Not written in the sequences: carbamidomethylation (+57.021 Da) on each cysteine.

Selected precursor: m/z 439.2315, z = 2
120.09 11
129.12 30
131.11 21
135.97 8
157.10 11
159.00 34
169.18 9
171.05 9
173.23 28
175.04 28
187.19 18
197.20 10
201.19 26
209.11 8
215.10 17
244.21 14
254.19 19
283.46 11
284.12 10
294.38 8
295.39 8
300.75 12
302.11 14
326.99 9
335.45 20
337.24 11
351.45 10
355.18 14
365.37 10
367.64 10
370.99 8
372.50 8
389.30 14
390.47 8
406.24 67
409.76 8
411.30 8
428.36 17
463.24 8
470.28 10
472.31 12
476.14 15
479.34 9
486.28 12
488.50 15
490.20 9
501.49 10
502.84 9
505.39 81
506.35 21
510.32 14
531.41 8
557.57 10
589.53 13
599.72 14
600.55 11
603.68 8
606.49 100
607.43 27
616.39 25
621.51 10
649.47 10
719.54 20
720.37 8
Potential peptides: {"ASLTVACR": 0.99}
Modified residues: only the fixed ones; Theoretical neutral mass: 876.4487 Da; Matched intensity: 44%; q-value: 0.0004
Ions assigned: {"131.11": "a2", "159.00": "b2", "175.04": "y1", "244.21": "a3", "254.19": "b3-H2O", "335.45": "y2", "406.24": "y3", "472.31": "b5", "505.39": "y4", "506.35": "y4 iso1", "606.49": "y5", "607.43": "y5 iso1", "719.54": "y6", "720.37": "y6 iso1"}

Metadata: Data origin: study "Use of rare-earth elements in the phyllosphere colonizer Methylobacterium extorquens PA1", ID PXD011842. In terms of species, the sample is from Methylorubrum extorquens PA1. Experimental condition: strain: PA1; material: bacterial cells. Proteolysis: trypsin. For these measurements the instrument was Orbitrap Fusion and fragmentation was done by HCD. Fragments were measured at unit resolution, so match them within 0.5 m/z.